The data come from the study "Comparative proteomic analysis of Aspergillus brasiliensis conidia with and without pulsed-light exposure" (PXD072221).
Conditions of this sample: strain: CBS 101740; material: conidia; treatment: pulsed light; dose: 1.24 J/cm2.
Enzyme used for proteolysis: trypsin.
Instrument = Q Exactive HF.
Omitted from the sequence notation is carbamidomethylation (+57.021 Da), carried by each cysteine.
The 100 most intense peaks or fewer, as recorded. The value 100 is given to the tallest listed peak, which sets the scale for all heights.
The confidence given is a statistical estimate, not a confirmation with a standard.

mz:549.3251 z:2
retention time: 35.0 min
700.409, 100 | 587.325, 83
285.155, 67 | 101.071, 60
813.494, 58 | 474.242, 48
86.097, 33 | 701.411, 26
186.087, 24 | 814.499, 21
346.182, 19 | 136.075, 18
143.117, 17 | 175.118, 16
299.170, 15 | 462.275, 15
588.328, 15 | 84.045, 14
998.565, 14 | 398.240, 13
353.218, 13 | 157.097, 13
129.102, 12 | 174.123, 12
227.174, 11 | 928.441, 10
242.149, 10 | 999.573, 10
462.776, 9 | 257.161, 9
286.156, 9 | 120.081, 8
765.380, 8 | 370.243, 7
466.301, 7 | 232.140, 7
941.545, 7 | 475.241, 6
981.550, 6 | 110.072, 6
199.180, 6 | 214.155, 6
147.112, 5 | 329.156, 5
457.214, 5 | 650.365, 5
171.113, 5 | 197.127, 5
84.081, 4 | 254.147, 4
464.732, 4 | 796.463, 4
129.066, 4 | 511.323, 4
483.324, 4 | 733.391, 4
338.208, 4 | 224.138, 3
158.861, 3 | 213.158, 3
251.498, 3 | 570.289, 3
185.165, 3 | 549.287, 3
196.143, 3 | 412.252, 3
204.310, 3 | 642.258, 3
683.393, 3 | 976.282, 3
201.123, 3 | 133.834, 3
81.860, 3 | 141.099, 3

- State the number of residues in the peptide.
  The peptide is 10 residues long.

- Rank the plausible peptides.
    VGQLLLQNGR [0.99]

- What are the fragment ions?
  y6 (700.409), y5 (587.325), b3 (285.155), immonium Q (101.071), y7 (813.494), y4 (474.242), immonium L/I (86.097), y6 isotope (701.411), internal GQ (186.087), y7 isotope (814.499), y3 (346.182), y1 (175.118), internal GQL (299.170), y5 isotope (588.328), immonium Q-NH3 (84.045), y9 (998.565), b4 (398.240), b2 (157.097), a2 (129.102), internal LL (227.174), internal QL (242.149), y9 isotope (999.573), a3 (257.161), b3 isotope (286.156), a4 (370.243), y2 (232.140), y8 (941.545), y4 isotope (475.241), y9-NH3 (981.550), internal LL-CO (199.180), internal QL-CO (214.155), y3-NH3 (329.156), y4-NH3 (457.214), y7-NH3 (796.463), b5 (511.323), a5 (483.324), internal GQLL (412.252)